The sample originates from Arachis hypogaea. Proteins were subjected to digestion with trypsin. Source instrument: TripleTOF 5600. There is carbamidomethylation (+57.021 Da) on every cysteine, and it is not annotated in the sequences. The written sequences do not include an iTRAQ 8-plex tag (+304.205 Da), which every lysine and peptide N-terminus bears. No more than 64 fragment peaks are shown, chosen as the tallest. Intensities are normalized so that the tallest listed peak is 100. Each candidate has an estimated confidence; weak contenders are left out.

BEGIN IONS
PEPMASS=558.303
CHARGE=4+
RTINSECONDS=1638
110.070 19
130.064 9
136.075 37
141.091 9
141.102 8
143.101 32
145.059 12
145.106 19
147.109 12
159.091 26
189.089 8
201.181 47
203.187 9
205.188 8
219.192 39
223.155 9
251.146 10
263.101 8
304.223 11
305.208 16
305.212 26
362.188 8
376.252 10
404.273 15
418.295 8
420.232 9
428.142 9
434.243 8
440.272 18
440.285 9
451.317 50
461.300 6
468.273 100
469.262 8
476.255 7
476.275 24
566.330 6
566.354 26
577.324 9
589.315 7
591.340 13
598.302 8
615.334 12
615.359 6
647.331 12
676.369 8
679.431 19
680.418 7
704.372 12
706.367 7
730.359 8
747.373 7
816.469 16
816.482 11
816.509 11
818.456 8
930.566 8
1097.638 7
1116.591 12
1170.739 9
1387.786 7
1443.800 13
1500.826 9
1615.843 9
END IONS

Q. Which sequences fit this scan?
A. YFN[Deamidated]GGSEIQLHLDK, 0.95

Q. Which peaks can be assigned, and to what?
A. 451.317 -> y1 | 566.354 -> y2 | 679.431 -> y3 | 816.482 -> y4 | 1443.800 -> y10 | 1500.826 -> y11 | 1615.843 -> y12 | 468.273 -> b1 | 615.334 -> b2 | 730.359 -> b3 | 440.285 -> a1 | 110.070 -> imm. H | 136.075 -> imm. Y | 305.212 -> tag ion

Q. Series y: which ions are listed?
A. y1, y2, y3, y4, y10, y11 and y12.

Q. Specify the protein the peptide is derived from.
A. Xyloglucan endotransglucosylase/hydrolase (Ahy_B06g084386, A0A444YRT1), residues 51 to 64 (not unique: other genes encoding it, 1).

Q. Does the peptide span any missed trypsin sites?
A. Zero.

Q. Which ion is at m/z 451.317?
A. The peak at m/z 451.317 is the ion y1, which here means the last residue (K), charge 1+.